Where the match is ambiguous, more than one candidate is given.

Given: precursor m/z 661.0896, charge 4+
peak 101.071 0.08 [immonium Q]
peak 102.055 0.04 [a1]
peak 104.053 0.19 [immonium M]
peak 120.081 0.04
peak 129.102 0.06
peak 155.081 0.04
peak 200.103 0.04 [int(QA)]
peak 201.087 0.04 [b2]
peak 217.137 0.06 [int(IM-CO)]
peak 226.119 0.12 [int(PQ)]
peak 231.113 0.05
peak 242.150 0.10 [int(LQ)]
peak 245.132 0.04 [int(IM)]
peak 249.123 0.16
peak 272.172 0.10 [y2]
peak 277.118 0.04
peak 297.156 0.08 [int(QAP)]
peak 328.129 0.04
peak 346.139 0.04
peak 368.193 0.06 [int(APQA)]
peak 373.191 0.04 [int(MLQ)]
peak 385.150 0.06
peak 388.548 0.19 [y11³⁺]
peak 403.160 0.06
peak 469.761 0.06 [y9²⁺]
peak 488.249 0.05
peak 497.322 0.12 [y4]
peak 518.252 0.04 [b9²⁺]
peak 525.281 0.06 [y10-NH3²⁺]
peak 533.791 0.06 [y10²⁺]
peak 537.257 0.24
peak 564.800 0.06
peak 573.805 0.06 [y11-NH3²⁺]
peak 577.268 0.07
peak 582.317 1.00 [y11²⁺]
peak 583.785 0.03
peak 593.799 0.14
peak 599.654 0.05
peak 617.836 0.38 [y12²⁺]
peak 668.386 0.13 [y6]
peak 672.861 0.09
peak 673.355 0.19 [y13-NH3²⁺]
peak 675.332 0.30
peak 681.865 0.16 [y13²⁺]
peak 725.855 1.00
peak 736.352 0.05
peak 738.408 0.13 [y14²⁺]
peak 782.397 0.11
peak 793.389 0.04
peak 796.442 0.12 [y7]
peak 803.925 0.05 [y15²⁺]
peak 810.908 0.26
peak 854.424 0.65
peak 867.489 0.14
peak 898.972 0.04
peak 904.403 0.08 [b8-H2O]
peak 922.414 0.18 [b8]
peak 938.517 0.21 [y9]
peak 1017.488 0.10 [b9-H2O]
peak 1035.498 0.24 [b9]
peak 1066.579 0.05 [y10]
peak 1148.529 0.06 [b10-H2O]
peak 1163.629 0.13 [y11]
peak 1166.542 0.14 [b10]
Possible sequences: {"EAVSKDYEIMLQAPQAAQGNPKPR": "99%"}
Mods: none; Monoisotopic mass: 2640.3330 Da; Matched intensity: 56%; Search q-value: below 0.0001; Protein match: Beta-hexosaminidase Amuc_2136 (Amuc_2136, B2UPR7); Position in protein: 89-112; Organism: Akkermansia muciniphila; Measured neutral mass: 2640.329 Da; Residues the ladder does not order: E1-A2, V3-E8, G19-N20, P21-K22, P23-R24

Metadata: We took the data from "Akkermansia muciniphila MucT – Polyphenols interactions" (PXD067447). The material is from Akkermansia muciniphila ATCC BAA-835. Experimental condition: strain: MucT (ATCC BAA-835); material: cells; medium: basal medium; treatment: vehicle control; time: 12 h. Digested with trypsin. Note that the data were acquired on Orbitrap Exploris 480 with HCD fragmentation.